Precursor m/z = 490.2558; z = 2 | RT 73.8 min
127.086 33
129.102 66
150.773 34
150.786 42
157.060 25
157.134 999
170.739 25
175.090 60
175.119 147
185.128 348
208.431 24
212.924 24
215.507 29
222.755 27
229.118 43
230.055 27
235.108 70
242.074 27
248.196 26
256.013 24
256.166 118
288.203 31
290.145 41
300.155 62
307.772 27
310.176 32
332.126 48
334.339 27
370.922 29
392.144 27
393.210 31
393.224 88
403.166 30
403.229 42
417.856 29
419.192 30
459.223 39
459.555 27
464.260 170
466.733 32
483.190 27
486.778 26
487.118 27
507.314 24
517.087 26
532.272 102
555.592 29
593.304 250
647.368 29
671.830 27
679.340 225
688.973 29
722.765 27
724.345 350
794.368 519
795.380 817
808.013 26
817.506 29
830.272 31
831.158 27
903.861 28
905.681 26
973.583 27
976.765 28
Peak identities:
m/z 175.12: y1
m/z 393.22: y3
m/z 464.26: y4
m/z 593.30: y5
m/z 724.35: y6
m/z 795.38: y7
m/z 185.13: b2
m/z 256.17: b3
m/z 157.13: a2
m/z 332.13: internal AME
m/z 403.17: internal AMEA
m/z 419.19: internal EAFA
Candidate: ALAMEAFAR
Conf.: 99%
Modifications: none
Matched intensity: 58%
Bonds covered: 6 of 8
Protein's organism: Chlamydomonas reinhardtii

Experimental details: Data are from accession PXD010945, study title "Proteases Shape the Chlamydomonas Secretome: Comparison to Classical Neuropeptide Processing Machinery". Taxonomy: Chlamydomonas reinhardtii. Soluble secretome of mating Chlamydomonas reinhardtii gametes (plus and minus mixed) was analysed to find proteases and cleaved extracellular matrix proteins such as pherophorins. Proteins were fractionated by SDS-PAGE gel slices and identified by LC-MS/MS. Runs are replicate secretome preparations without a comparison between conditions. Conditions of this sample: material: soluble secretome of mating gametes; extract: SDS-PAGE gel slice, tryptic digest. The peptides result from digestion with trypsin. The spectra were recorded on Orbitrap Fusion.